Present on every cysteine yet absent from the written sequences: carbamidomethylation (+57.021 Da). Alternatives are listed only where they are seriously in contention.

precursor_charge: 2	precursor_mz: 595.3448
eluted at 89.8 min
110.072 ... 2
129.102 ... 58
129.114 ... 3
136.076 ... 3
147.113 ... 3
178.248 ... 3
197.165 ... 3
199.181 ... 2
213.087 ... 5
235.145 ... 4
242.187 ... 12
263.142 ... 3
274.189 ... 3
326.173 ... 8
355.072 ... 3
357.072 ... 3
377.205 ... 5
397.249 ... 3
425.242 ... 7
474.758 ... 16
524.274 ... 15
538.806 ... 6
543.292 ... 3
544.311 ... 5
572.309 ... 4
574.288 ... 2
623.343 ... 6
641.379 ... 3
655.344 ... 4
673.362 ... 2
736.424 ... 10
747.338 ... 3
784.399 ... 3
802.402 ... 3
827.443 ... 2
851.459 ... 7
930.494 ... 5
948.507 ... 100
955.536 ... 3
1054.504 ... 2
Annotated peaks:
- y1 +K, 147.113
- y3 +TE, 377.205
- y4 +F, 524.274
- y5 +V, 623.343
- y6 +L, 736.424
- y7 +D, 851.459
- y8 +P, 948.507
- y8^2+, 474.758
- y9^2+ +K, 538.806
- b2 +LK, 242.187
- y1-H2O, 129.102
- y8-H2O, 930.494
- internal-PD, 213.087
- internal-PDL, 326.173
- internal-PDLV, 425.242
- internal-PDLVF, 572.309
- internal-PDLVFT, 673.362
ID: LKPDLVFTEK (99%)
Mods: none; Bond coverage: 8 of 9; From protein: T-complex protein 1 subunit gamma (cct-3, Q9N4J8)

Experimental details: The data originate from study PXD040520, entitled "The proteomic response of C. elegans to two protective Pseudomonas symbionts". Biological source: Caenorhabditis elegans. Sample details: material: whole body; genotype: wild type; treatment: Pseudomonas lurida MYb11; time: 12 h post L4 (young adult); medium: peptone-free medium plates. Proteolysis was carried out with trypsin. Which instrument and fragmentation? Orbitrap Fusion Lumos and HCD.